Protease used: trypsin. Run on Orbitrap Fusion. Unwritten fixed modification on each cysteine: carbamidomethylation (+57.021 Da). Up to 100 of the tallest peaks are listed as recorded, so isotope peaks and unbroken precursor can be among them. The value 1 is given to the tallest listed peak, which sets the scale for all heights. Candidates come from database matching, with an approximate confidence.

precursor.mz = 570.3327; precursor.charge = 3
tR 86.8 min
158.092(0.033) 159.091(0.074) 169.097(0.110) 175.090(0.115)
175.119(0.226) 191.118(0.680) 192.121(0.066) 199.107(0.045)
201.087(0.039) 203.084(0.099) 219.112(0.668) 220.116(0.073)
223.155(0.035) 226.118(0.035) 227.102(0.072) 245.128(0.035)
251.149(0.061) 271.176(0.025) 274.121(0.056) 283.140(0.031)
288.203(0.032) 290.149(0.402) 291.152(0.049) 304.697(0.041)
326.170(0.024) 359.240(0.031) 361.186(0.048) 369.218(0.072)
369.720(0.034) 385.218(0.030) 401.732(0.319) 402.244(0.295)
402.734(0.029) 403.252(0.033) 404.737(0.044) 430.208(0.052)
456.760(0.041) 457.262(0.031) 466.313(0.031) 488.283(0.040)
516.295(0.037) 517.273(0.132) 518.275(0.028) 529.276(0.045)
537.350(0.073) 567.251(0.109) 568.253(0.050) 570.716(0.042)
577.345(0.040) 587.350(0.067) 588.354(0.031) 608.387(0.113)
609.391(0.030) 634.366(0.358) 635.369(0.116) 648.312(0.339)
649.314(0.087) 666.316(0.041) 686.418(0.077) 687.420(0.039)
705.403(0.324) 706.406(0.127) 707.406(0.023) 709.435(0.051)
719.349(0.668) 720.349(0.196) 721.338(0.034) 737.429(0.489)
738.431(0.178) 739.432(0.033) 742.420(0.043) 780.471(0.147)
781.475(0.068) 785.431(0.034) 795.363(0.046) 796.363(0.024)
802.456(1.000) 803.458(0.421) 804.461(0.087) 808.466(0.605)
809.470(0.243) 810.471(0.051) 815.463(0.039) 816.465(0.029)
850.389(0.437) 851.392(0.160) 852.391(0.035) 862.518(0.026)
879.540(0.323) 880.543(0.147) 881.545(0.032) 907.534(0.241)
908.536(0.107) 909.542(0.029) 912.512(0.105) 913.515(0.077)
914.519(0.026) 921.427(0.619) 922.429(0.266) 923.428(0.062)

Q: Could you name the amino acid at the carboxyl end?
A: Arginine (R)

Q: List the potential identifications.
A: RPLVAAEAVPAGGFVVR
Conf.: 99%
Not ruled out: n/a

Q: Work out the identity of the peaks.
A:
175.119 → y1
577.345 → y5
634.366 → y6
705.403 → y7
802.456 → y8
401.732 → y8 2+
466.313 → b4
537.350 → b5
608.387 → b6
304.697 → b6 2+
737.429 → b7
369.218 → b7 2+
808.466 → b8
404.737 → b8 2+
907.534 → b9
158.092 → y1-NH3
785.431 → y8-NH3
709.435 → a7
780.471 → a8
879.540 → a9
226.118 → int(PAG)
283.140 → int(PAGG)
361.186 → int(GGFV)
430.208 → int(PAGGF)
529.276 → int(PAGGFV)
369.720 → b7 2+ 13C
609.391 → b6 13C
635.369 → y6 13C
706.406 → y7 13C
707.406 → y7 13C2
738.431 → b7 13C
739.432 → b7 13C2
781.475 → a8 13C
803.458 → y8 13C
804.461 → y8 13C2
809.470 → b8 13C
810.471 → b8 13C2
880.543 → a9 13C
881.545 → a9 13C2
908.536 → b9 13C
909.542 → b9 13C2
Likely co-fragmented peptide: HLSNDVEPEVVEALR (3+), giving b2 251.149, y2 288.203, y3 359.240, y4 488.283, b5 567.251, y5 587.350, b6 666.316, y6 686.418, b7 795.363, y7 815.463, y8 912.512